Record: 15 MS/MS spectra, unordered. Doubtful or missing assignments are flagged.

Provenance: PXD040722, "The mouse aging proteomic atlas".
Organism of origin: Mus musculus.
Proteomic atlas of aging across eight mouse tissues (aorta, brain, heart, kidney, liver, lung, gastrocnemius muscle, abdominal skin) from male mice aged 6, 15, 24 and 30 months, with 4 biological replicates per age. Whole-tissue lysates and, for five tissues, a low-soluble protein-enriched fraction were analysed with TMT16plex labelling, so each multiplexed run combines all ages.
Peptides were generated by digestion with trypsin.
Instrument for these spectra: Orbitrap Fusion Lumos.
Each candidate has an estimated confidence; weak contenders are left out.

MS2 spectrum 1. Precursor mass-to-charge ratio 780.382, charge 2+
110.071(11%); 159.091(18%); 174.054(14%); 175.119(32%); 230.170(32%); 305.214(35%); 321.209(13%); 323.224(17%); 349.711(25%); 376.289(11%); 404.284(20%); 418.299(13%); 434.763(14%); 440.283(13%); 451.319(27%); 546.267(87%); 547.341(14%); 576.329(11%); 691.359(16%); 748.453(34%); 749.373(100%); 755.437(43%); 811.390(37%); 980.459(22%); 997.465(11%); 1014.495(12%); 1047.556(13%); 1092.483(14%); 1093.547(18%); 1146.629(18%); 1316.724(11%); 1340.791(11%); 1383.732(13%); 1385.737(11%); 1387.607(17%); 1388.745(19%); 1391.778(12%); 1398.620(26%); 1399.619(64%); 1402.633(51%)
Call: [TMTpro]-YNNDWW[Dioxidation]IGR (0.85)
Elemental formula: C65[13C]7H99N17[15N]2O20 | Monoisotopic mass: 1558.7489 Da | Explained intensity: 35% | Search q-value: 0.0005 | Precursor neutral mass: 1558.749 Da | Order not fixed by the main ion series: N2-D4, W6-G8
What each peak is:
110.071(11%) none; 159.091(18%) imm(W); 174.054(14%) none; 175.119(32%) y1; 230.170(32%) none; 305.214(35%) whole tag; 321.209(13%) none; 323.224(17%) none; 349.711(25%) none; 376.289(11%) none; 404.284(20%) none; 418.299(13%) none; 434.763(14%) none; 440.283(13%) a1; 451.319(27%) none; 546.267(87%) y4-NH3; 547.341(14%) none; 576.329(11%) none; 691.359(16%) none; 748.453(34%) none; 749.373(100%) y5; 755.437(43%) none; 811.390(37%) b4; 980.459(22%) none; 997.465(11%) b5; 1014.495(12%) none; 1047.556(13%) none; 1092.483(14%) y8; 1093.547(18%) none; 1146.629(18%) none; 1316.724(11%) none; 1340.791(11%) none; 1383.732(13%) none; 1385.737(11%) none; 1387.607(17%) none; 1388.745(19%) none; 1391.778(12%) none; 1398.620(26%) none; 1399.619(64%) none; 1402.633(51%) none

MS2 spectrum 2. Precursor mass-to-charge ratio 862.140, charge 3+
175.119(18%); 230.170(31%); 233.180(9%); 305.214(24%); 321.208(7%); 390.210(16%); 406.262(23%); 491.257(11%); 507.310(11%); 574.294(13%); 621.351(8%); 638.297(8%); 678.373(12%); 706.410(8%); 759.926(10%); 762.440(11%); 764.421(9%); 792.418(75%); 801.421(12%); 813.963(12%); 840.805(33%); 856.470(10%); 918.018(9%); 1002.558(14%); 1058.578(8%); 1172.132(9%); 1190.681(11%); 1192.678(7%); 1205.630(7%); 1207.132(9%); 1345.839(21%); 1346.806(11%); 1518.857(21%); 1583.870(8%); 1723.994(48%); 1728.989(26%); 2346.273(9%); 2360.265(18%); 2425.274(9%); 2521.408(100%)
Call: [TMTpro]-TTGGGNPIGDK[TMTpro]LNIM[Oxidation]TAGSR (0.99)
Elemental formula: C96[13C]14H188N28[15N]4O36S | Monoisotopic mass: 2583.3936 Da | Explained intensity: 50% | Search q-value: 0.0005 | Precursor neutral mass: 2583.398 Da | Order not fixed by the main ion series: P7-I8, G9-I14, A17-S19
What each peak is:
175.119(18%) y1; 230.170(31%) none; 233.180(9%) none; 305.214(24%) whole tag; 321.208(7%) none; 390.210(16%) y4; 406.262(23%) b1; 491.257(11%) y5; 507.310(11%) b2; 574.294(13%) y6-CH4SO; 621.351(8%) b4; 638.297(8%) y6; 678.373(12%) b5; 706.410(8%) none; 759.926(10%) none; 762.440(11%) none; 764.421(9%) a6; 792.418(75%) b6; 801.421(12%) y8-CH4SO; 813.963(12%) none; 840.805(33%) prec-CH4SO+++; 856.470(10%) prec-NH3+++; 918.018(9%) none; 1002.558(14%) b8; 1058.578(8%) none; 1172.132(9%) none; 1190.681(11%) none; 1192.678(7%) none; 1205.630(7%) none; 1207.132(9%) none; 1345.839(21%) none; 1346.806(11%) y10-CH4SO; 1518.857(21%) y12-CH4SO; 1583.870(8%) none; 1723.994(48%) none; 1728.989(26%) y14-CH4SO; 2346.273(9%) none; 2360.265(18%) none; 2425.274(9%) none; 2521.408(100%) none

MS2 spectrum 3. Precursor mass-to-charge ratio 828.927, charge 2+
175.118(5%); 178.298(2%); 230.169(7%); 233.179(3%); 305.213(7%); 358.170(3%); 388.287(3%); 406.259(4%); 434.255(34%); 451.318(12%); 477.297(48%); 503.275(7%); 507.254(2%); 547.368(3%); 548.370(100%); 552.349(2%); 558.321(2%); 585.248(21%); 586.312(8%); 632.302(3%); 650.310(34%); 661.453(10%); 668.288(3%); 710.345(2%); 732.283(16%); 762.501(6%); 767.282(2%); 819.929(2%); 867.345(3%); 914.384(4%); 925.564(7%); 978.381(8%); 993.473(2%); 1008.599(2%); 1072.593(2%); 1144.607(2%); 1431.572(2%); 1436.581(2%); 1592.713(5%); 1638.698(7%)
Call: [+304.2071]-EC[+47.9847]M[+15.9949]YTIPK[+304.2071] (0.40)
Precursor neutral mass: 1655.839 Da
What each peak is:
175.118(5%) none; 178.298(2%) none; 230.169(7%) none; 233.179(3%) none; 305.213(7%) whole tag; 358.170(3%) none; 388.287(3%) none; 406.259(4%) a1; 434.255(34%) b1; 451.318(12%) y1; 477.297(48%) none; 503.275(7%) none; 507.254(2%) none; 547.368(3%) none; 548.370(100%) y2; 552.349(2%) none; 558.321(2%) none; 585.248(21%) b2; 586.312(8%) none; 632.302(3%) none; 650.310(34%) none; 661.453(10%) y3; 668.288(3%) b3-CH4SO; 710.345(2%) none; 732.283(16%) b3; 762.501(6%) y4; 767.282(2%) none; 819.929(2%) none; 867.345(3%) none; 914.384(4%) none; 925.564(7%) y5; 978.381(8%) b5-H2O; 993.473(2%) none; 1008.599(2%) y6-CH4SO; 1072.593(2%) y6; 1144.607(2%) none; 1431.572(2%) none; 1436.581(2%) none; 1592.713(5%) none; 1638.698(7%) none

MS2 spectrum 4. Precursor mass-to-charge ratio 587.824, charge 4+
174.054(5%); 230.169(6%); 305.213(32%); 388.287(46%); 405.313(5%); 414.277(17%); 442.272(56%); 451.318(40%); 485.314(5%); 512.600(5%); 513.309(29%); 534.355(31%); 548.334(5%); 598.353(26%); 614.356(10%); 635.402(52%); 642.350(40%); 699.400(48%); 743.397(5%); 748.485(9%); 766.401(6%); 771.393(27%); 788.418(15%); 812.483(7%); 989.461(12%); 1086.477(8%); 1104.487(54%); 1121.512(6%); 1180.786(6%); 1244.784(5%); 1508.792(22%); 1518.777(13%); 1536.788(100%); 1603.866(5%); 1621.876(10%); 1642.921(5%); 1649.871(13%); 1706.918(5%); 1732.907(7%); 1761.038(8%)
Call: [TMTpro]-HAEEW[Dioxidation]DK[TMTpro]ITM[Oxidation]K[TMTpro] (0.90)
Elemental formula: C85[13C]21H169N19[15N]6O31S | Monoisotopic mass: 2347.2664 Da | Explained intensity: 88% | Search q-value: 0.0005 | Precursor neutral mass: 2347.267 Da | Order not fixed by the main ion series: none
What each peak is:
174.054(5%) none; 230.169(6%) none; 305.213(32%) whole tag; 388.287(46%) none; 405.313(5%) none; 414.277(17%) a1; 442.272(56%) b1; 451.318(40%) y1; 485.314(5%) a2; 512.600(5%) none; 513.309(29%) b2; 534.355(31%) y2-CH4SO; 548.334(5%) int. DK[TMTpro]; 598.353(26%) y2; 614.356(10%) a3; 635.402(52%) y3-CH4SO; 642.350(40%) b3; 699.400(48%) y3; 743.397(5%) a4; 748.485(9%) y4-CH4SO; 766.401(6%) int. W[Dioxidation]DK[TMTpro]; 771.393(27%) b4; 788.418(15%) none; 812.483(7%) y4; 989.461(12%) b5; 1086.477(8%) b6-H2O; 1104.487(54%) b6; 1121.512(6%) none; 1180.786(6%) y5-CH4SO; 1244.784(5%) y5; 1508.792(22%) a7; 1518.777(13%) b7-H2O; 1536.788(100%) b7; 1603.866(5%) none; 1621.876(10%) a8; 1642.921(5%) y8-CH4SO; 1649.871(13%) b8; 1706.918(5%) y8; 1732.907(7%) b9-H2O; 1761.038(8%) none

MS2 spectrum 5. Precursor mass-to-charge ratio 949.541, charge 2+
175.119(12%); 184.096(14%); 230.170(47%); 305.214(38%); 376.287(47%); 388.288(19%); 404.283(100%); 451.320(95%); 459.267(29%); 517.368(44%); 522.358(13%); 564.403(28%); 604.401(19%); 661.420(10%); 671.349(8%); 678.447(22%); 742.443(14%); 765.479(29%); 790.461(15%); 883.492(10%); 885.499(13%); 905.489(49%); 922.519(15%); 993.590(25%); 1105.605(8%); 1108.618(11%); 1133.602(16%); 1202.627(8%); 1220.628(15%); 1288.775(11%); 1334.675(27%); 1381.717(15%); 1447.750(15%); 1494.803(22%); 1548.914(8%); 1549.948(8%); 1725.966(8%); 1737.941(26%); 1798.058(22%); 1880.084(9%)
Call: [TMTpro]-VLSGEDK[Succinyl]SNIK[TMTpro] (0.90)
Elemental formula: C70[13C]14H142N16[15N]4O28 | Monoisotopic mass: 1897.0654 Da | Explained intensity: 70% | Precursor neutral mass: 1897.067 Da | Order not fixed by the main ion series: none
What each peak is:
175.119(12%) none; 184.096(14%) none; 230.170(47%) none; 305.214(38%) whole tag; 376.287(47%) a1; 388.288(19%) none; 404.283(100%) b1; 451.320(95%) y1; 459.267(29%) none; 517.368(44%) b2; 522.358(13%) none; 564.403(28%) y2; 604.401(19%) b3; 661.420(10%) b4; 671.349(8%) none; 678.447(22%) y3; 742.443(14%) none; 765.479(29%) y4; 790.461(15%) b5; 883.492(10%) none; 885.499(13%) none; 905.489(49%) b6; 922.519(15%) none; 993.590(25%) y5; 1105.605(8%) a7; 1108.618(11%) y6; 1133.602(16%) b7; 1202.627(8%) b8-H2O; 1220.628(15%) b8; 1288.775(11%) none; 1334.675(27%) b9; 1381.717(15%) y9; 1447.750(15%) b10; 1494.803(22%) y10; 1548.914(8%) none; 1549.948(8%) none; 1725.966(8%) none; 1737.941(26%) none; 1798.058(22%) none; 1880.084(9%) none

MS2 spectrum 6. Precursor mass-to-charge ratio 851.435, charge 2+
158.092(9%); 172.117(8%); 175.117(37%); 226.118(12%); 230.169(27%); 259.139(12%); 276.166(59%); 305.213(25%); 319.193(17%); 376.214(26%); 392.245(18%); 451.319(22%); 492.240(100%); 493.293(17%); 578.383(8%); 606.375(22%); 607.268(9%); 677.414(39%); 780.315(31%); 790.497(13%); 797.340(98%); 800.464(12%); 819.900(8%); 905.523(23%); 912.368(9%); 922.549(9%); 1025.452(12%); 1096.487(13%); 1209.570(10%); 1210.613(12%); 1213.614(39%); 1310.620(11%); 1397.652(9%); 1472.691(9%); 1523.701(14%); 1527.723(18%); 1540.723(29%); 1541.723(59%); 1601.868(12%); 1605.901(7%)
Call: [TMTpro]-STLAIDW[Trp->Kynurenin]DSETR (0.90)
Elemental formula: C66[13C]7H117N17[15N]2O27 | Monoisotopic mass: 1700.8542 Da | Explained intensity: 63% | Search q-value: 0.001 | Precursor neutral mass: 1700.855 Da | Order not fixed by the main ion series: S9-E10
What each peak is:
158.092(9%) y1-NH3; 172.117(8%) none; 175.117(37%) y1; 226.118(12%) none; 230.169(27%) none; 259.139(12%) y2-NH3; 276.166(59%) y2; 305.213(25%) whole tag; 319.193(17%) none; 376.214(26%) none; 392.245(18%) b1; 451.319(22%) none; 492.240(100%) y4; 493.293(17%) b2; 578.383(8%) a3; 606.375(22%) b3; 607.268(9%) y5; 677.414(39%) b4; 780.315(31%) y6-NH3; 790.497(13%) b5; 797.340(98%) y6; 800.464(12%) none; 819.900(8%) none; 905.523(23%) b6; 912.368(9%) y7; 922.549(9%) none; 1025.452(12%) y8; 1096.487(13%) y9; 1209.570(10%) y10; 1210.613(12%) b8; 1213.614(39%) none; 1310.620(11%) y11; 1397.652(9%) none; 1472.691(9%) none; 1523.701(14%) none; 1527.723(18%) none; 1540.723(29%) none; 1541.723(59%) none; 1601.868(12%) none; 1605.901(7%) none

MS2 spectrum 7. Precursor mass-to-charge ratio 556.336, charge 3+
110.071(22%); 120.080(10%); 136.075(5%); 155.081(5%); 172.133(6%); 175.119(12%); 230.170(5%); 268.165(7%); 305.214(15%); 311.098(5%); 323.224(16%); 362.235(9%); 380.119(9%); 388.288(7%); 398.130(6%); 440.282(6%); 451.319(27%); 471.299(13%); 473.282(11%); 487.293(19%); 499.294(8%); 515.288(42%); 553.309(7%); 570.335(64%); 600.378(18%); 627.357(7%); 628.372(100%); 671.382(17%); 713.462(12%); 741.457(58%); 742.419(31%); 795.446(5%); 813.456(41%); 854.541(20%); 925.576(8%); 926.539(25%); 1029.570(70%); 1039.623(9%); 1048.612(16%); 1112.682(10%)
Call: [TMTpro]-GH[Oxidation]LLLAATPGLAGR (0.75)
Precursor neutral mass: 1665.986 Da
What each peak is:
110.071(22%) imm(H); 120.080(10%) none; 136.075(5%) none; 155.081(5%) int. PG; 172.133(6%) none; 175.119(12%) y1; 230.170(5%) none; 268.165(7%) int. PGL; 305.214(15%) whole tag; 311.098(5%) none; 323.224(16%) none; 362.235(9%) b1; 380.119(9%) none; 388.288(7%) none; 398.130(6%) none; 440.282(6%) none; 451.319(27%) none; 471.299(13%) none; 473.282(11%) y5; 487.293(19%) a2; 499.294(8%) none; 515.288(42%) b2; 553.309(7%) y6-NH3; 570.335(64%) y6; 600.378(18%) a3; 627.357(7%) none; 628.372(100%) b3; 671.382(17%) y7; 713.462(12%) a4; 741.457(58%) b4; 742.419(31%) y8; 795.446(5%) y9-H2O; 813.456(41%) y9; 854.541(20%) b5; 925.576(8%) b6; 926.539(25%) y10; 1029.570(70%) none; 1039.623(9%) y11; 1048.612(16%) none; 1112.682(10%) none

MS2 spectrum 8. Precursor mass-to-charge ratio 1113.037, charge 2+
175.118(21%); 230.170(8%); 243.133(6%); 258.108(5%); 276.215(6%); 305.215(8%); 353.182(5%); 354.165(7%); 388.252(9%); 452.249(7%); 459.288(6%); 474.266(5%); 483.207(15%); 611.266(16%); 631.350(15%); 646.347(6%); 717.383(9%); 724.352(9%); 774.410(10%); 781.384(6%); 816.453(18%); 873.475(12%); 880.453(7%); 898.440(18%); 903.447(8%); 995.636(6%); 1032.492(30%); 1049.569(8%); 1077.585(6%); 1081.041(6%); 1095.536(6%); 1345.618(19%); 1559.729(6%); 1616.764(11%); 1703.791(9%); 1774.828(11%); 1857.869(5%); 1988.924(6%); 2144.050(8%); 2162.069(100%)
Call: [TMTpro]-M[Oxidation]ASGGGVPTDEEQATGLER (0.99)
Elemental formula: C84[13C]7H150N24[15N]2O36S | Monoisotopic mass: 2224.0602 Da | Explained intensity: 36% | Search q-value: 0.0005 | Precursor neutral mass: 2224.059 Da | Order not fixed by the main ion series: A2-G5, P8-D10, A14-T15, G16-E18
What each peak is:
175.118(21%) y1; 230.170(8%) none; 243.133(6%) none; 258.108(5%) none; 276.215(6%) none; 305.215(8%) whole tag; 353.182(5%) none; 354.165(7%) none; 388.252(9%) none; 452.249(7%) b1; 459.288(6%) b2-CH4SO; 474.266(5%) y4; 483.207(15%) none; 611.266(16%) none; 631.350(15%) none; 646.347(6%) y6; 717.383(9%) b6-CH4SO; 724.352(9%) b5; 774.410(10%) y7; 781.384(6%) b6; 816.453(18%) b7-CH4SO; 873.475(12%) none; 880.453(7%) b7; 898.440(18%) none; 903.447(8%) y8; 995.636(6%) none; 1032.492(30%) y9; 1049.569(8%) none; 1077.585(6%) none; 1081.041(6%) prec-CH4SO++; 1095.536(6%) none; 1345.618(19%) y12; 1559.729(6%) none; 1616.764(11%) none; 1703.791(9%) none; 1774.828(11%) none; 1857.869(5%) none; 1988.924(6%) none; 2144.050(8%) none; 2162.069(100%) none

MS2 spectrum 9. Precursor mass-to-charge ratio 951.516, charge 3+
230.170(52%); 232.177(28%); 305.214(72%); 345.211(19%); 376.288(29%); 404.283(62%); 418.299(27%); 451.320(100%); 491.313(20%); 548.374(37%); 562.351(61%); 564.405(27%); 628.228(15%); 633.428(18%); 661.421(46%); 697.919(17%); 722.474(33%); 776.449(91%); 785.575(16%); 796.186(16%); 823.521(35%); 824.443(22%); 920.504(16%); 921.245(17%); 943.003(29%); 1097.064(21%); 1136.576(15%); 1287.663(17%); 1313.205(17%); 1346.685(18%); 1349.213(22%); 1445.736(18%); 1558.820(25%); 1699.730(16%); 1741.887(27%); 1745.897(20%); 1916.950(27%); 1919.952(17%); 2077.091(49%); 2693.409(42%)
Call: [+304.2071]-VSAVN[+0.9840]GAGK[+304.2071]GDSC[+45.9877]EVTGTIK[+304.2071] (0.90)
Precursor neutral mass: 2851.526 Da
What each peak is:
230.170(52%) none; 232.177(28%) none; 305.214(72%) whole tag; 345.211(19%) none; 376.288(29%) a1; 404.283(62%) b1; 418.299(27%) none; 451.320(100%) y1; 491.313(20%) b2; 548.374(37%) none; 562.351(61%) b3; 564.405(27%) y2; 628.228(15%) none; 633.428(18%) a4; 661.421(46%) b4; 697.919(17%) none; 722.474(33%) y4; 776.449(91%) b5; 785.575(16%) none; 796.186(16%) none; 823.521(35%) y5; 824.443(22%) none; 920.504(16%) none; 921.245(17%) none; 943.003(29%) none; 1097.064(21%) none; 1136.576(15%) none; 1287.663(17%) y9; 1313.205(17%) none; 1346.685(18%) none; 1349.213(22%) none; 1445.736(18%) none; 1558.820(25%) none; 1699.730(16%) none; 1741.887(27%) none; 1745.897(20%) none; 1916.950(27%) none; 1919.952(17%) none; 2077.091(49%) y15; 2693.409(42%) none

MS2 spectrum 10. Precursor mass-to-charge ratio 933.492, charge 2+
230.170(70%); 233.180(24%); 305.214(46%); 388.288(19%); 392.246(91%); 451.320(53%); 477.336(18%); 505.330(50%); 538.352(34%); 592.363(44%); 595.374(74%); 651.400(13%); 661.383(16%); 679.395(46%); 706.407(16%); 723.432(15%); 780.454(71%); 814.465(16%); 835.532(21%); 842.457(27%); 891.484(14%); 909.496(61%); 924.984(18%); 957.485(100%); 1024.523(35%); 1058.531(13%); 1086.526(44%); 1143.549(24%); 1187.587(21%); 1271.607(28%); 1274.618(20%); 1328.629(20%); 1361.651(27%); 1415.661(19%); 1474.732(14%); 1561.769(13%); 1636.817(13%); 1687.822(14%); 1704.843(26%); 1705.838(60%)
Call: [TMTpro]-SLSSYDEGQGSK[TMTpro] (0.99)
Elemental formula: C67[13C]14H130N16[15N]4O29 | Monoisotopic mass: 1864.9664 Da | Explained intensity: 81% | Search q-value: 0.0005 | Precursor neutral mass: 1864.969 Da | Order not fixed by the main ion series: none
What each peak is:
230.170(70%) none; 233.180(24%) none; 305.214(46%) whole tag; 388.288(19%) none; 392.246(91%) b1; 451.320(53%) y1; 477.336(18%) a2; 505.330(50%) b2; 538.352(34%) y2; 592.363(44%) b3; 595.374(74%) y3; 651.400(13%) a4; 661.383(16%) b4-H2O; 679.395(46%) b4; 706.407(16%) y4-NH3; 723.432(15%) y4; 780.454(71%) y5; 814.465(16%) a5; 835.532(21%) none; 842.457(27%) b5; 891.484(14%) y6-H2O; 909.496(61%) y6; 924.984(18%) prec-NH3++; 957.485(100%) b6; 1024.523(35%) y7; 1058.531(13%) a7; 1086.526(44%) b7; 1143.549(24%) b8; 1187.587(21%) y8; 1271.607(28%) b9; 1274.618(20%) y9; 1328.629(20%) b10; 1361.651(27%) y10; 1415.661(19%) b11; 1474.732(14%) y11; 1561.769(13%) none; 1636.817(13%) none; 1687.822(14%) none; 1704.843(26%) none; 1705.838(60%) none

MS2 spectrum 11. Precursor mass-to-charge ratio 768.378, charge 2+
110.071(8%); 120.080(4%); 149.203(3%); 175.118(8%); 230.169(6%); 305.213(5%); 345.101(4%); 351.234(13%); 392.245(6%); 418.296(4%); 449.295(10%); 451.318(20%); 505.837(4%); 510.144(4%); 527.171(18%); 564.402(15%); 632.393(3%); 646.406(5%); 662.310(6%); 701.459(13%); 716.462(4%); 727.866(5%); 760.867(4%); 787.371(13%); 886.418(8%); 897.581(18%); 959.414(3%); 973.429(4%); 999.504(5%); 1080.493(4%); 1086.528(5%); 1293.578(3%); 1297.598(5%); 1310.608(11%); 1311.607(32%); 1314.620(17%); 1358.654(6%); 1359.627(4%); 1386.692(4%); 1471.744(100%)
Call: [TMTpro]-SFEW[Dioxidation]LSQM[Oxidation]R (0.40)
Precursor neutral mass: 1534.741 Da
What each peak is:
110.071(8%) none; 120.080(4%) imm(F); 149.203(3%) none; 175.118(8%) y1; 230.169(6%) none; 305.213(5%) whole tag; 345.101(4%) none; 351.234(13%) none; 392.245(6%) b1; 418.296(4%) none; 449.295(10%) none; 451.318(20%) none; 505.837(4%) none; 510.144(4%) none; 527.171(18%) none; 564.402(15%) none; 632.393(3%) none; 646.406(5%) none; 662.310(6%) none; 701.459(13%) none; 716.462(4%) none; 727.866(5%) none; 760.867(4%) none; 787.371(13%) none; 886.418(8%) b4; 897.581(18%) none; 959.414(3%) none; 973.429(4%) none; 999.504(5%) b5; 1080.493(4%) none; 1086.528(5%) b6; 1293.578(3%) none; 1297.598(5%) none; 1310.608(11%) none; 1311.607(32%) none; 1314.620(17%) none; 1358.654(6%) none; 1359.627(4%) none; 1386.692(4%) none; 1471.744(100%) none

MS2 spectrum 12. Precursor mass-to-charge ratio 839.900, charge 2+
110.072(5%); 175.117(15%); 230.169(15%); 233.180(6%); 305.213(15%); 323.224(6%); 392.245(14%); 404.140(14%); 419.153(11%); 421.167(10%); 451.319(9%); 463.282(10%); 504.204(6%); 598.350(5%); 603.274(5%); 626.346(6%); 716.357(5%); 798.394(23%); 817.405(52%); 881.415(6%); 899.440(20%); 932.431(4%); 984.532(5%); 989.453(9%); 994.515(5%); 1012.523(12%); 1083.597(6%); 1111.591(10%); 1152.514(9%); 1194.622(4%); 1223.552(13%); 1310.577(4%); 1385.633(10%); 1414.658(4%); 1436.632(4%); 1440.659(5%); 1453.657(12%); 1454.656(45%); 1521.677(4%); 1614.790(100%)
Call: [+304.2071]-SAYGDTIVM[+15.9949]PC[+45.9877]R (0.90)
Precursor neutral mass: 1677.785 Da
What each peak is:
110.072(5%) none; 175.117(15%) y1; 230.169(15%) none; 233.180(6%) none; 305.213(15%) whole tag; 323.224(6%) none; 392.245(14%) b1; 404.140(14%) y3-NH3; 419.153(11%) none; 421.167(10%) y3; 451.319(9%) none; 463.282(10%) b2; 504.204(6%) y4-CH4SO; 598.350(5%) a3; 603.274(5%) y5-CH4SO; 626.346(6%) b3; 716.357(5%) y6-CH4SO; 798.394(23%) b5; 817.405(52%) y7-CH4SO; 881.415(6%) none; 899.440(20%) b6; 932.431(4%) y8-CH4SO; 984.532(5%) a7; 989.453(9%) y9-CH4SO; 994.515(5%) b7-H2O; 1012.523(12%) b7; 1083.597(6%) a8; 1111.591(10%) b8; 1152.514(9%) y10-CH4SO; 1194.622(4%) b9-CH4SO; 1223.552(13%) y11-CH4SO; 1310.577(4%) none; 1385.633(10%) none; 1414.658(4%) none; 1436.632(4%) none; 1440.659(5%) none; 1453.657(12%) none; 1454.656(45%) none; 1521.677(4%) none; 1614.790(100%) none

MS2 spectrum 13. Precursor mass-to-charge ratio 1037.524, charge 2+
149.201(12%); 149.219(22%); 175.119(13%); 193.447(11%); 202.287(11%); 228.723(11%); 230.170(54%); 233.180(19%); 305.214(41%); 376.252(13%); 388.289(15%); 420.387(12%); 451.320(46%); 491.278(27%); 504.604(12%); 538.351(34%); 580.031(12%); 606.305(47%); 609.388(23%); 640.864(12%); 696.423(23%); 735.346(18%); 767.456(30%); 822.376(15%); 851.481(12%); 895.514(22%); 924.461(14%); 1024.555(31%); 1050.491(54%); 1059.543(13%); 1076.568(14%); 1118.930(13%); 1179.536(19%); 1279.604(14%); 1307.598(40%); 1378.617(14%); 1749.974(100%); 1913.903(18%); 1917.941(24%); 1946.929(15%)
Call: [TMTpro]-ADDESLDEQASASK[TMTpro] (0.99)
Elemental formula: C73[13C]14H142N18[15N]4O35 | Monoisotopic mass: 2073.0359 Da | Explained intensity: 54% | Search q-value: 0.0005 | Precursor neutral mass: 2073.033 Da | Order not fixed by the main ion series: L6-D7
What each peak is:
149.201(12%) none; 149.219(22%) none; 175.119(13%) none; 193.447(11%) none; 202.287(11%) none; 228.723(11%) none; 230.170(54%) none; 233.180(19%) none; 305.214(41%) whole tag; 376.252(13%) b1; 388.289(15%) none; 420.387(12%) none; 451.320(46%) y1; 491.278(27%) b2; 504.604(12%) none; 538.351(34%) y2; 580.031(12%) none; 606.305(47%) b3; 609.388(23%) y3; 640.864(12%) none; 696.423(23%) y4; 735.346(18%) b4; 767.456(30%) y5; 822.376(15%) b5; 851.481(12%) none; 895.514(22%) y6; 924.461(14%) none; 1024.555(31%) y7; 1050.491(54%) b7; 1059.543(13%) none; 1076.568(14%) none; 1118.930(13%) none; 1179.536(19%) b8; 1279.604(14%) a9; 1307.598(40%) b9; 1378.617(14%) b10; 1749.974(100%) none; 1913.903(18%) none; 1917.941(24%) none; 1946.929(15%) none

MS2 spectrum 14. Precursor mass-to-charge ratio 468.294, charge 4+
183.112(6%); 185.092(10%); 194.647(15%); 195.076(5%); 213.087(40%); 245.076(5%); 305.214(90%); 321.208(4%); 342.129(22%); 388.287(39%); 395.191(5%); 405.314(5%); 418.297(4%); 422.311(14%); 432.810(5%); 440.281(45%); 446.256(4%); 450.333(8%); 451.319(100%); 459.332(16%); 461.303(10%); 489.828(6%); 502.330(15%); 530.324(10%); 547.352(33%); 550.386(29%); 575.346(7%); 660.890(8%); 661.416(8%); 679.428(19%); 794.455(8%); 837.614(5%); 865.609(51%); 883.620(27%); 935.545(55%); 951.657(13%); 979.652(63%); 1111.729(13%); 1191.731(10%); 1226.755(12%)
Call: K[TMTpro]K[TMTpro]NPDEVK[TMTpro] (0.90); [TMTpro]-KK[TMTpro]NPDEVK[TMTpro] (0.05)
Elemental formula: C65[13C]21H147N15[15N]6O23 | Monoisotopic mass: 1869.1505 Da | Explained intensity: 52% | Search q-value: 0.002 | Precursor neutral mass: 1869.147 Da | Order not fixed by the main ion series: none
What each peak is under the best match:
183.112(6%) none; 185.092(10%) none; 194.647(15%) none; 195.076(5%) none; 213.087(40%) none; 245.076(5%) none; 305.214(90%) whole tag; 321.208(4%) none; 342.129(22%) int. PDE; 388.287(39%) none; 395.191(5%) none; 405.314(5%) a1; 418.297(4%) none; 422.311(14%) none; 432.810(5%) none; 440.281(45%) none; 446.256(4%) y5++; 450.333(8%) none; 451.319(100%) y1; 459.332(16%) none; 461.303(10%) none; 489.828(6%) none; 502.330(15%) none; 530.324(10%) none; 547.352(33%) none; 550.386(29%) y2; 575.346(7%) none; 660.890(8%) b6++; 661.416(8%) y3-H2O; 679.428(19%) y3; 794.455(8%) y4; 837.614(5%) a2; 865.609(51%) b2; 883.620(27%) none; 935.545(55%) none; 951.657(13%) a3; 979.652(63%) b3; 1111.729(13%) none; 1191.731(10%) b5; 1226.755(12%) none

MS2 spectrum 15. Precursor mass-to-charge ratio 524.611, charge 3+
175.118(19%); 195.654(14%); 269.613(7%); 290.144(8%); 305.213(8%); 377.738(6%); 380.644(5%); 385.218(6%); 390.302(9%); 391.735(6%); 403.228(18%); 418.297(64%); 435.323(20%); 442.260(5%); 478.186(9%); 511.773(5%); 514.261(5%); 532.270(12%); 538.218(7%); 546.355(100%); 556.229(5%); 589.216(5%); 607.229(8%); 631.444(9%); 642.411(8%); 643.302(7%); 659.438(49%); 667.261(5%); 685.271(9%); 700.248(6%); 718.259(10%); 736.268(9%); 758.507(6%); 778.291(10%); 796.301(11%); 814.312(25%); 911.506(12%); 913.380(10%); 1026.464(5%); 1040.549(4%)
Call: [TMTpro]-IQLVEEELDR, carrying an aluminium ion in place of three protons (+23.958 Da) at an undetermined site (0.90)
Precursor neutral mass: 1570.811 Da
What each peak is:
175.118(19%) y1; 195.654(14%) none; 269.613(7%) none; 290.144(8%) y2; 305.213(8%) whole tag; 377.738(6%) none; 380.644(5%) none; 385.218(6%) y3-H2O; 390.302(9%) a1; 391.735(6%) none; 403.228(18%) y3; 418.297(64%) b1; 435.323(20%) none; 442.260(5%) none; 478.186(9%) none; 511.773(5%) none; 514.261(5%) y4-H2O; 532.270(12%) y4; 538.218(7%) none; 546.355(100%) b2; 556.229(5%) none; 589.216(5%) none; 607.229(8%) none; 631.444(9%) a3; 642.411(8%) b3-NH3; 643.302(7%) y5-H2O; 659.438(49%) b3; 667.261(5%) none; 685.271(9%) none; 700.248(6%) none; 718.259(10%) none; 736.268(9%) none; 758.507(6%) b4; 778.291(10%) none; 796.301(11%) y6-H2O; 814.312(25%) y6; 911.506(12%) b5; 913.380(10%) y7; 1026.464(5%) y8; 1040.549(4%) b6